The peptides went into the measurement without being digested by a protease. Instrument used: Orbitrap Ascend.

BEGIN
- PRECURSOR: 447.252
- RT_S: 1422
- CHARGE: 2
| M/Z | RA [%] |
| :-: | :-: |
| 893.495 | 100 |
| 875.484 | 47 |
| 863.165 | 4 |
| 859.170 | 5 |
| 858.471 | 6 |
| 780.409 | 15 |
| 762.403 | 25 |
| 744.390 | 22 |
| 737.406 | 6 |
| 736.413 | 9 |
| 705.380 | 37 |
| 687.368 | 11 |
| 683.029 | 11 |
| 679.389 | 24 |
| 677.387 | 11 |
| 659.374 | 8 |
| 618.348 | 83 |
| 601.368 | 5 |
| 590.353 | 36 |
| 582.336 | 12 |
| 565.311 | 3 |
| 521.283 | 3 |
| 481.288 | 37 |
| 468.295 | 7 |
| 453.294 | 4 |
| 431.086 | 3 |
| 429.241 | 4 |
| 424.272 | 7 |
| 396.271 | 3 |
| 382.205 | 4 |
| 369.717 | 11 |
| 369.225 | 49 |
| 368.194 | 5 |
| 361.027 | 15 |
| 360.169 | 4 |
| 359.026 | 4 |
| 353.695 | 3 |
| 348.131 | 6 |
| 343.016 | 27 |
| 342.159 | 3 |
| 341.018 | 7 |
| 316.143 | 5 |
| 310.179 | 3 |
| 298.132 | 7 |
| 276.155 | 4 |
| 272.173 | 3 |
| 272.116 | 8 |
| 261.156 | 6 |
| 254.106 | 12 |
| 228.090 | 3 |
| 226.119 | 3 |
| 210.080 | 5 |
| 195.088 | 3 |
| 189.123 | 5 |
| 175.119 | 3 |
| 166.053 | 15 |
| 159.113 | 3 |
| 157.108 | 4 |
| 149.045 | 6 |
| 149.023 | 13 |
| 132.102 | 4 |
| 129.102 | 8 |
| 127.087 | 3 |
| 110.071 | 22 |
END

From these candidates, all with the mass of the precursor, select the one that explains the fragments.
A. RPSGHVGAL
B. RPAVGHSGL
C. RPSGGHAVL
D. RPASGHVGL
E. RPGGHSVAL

B.

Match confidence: very high, 99%
Assignments:
110.071	H immonium
132.102	y1
189.123	y2
276.155	y3
396.271	a4
424.272	b4
453.294	a5
481.288	b5
590.353	a6
618.348	b6
677.387	a7
687.368	b7-H2O
705.380	b7
744.390	b8-H2O
762.403	b8
893.495	precursor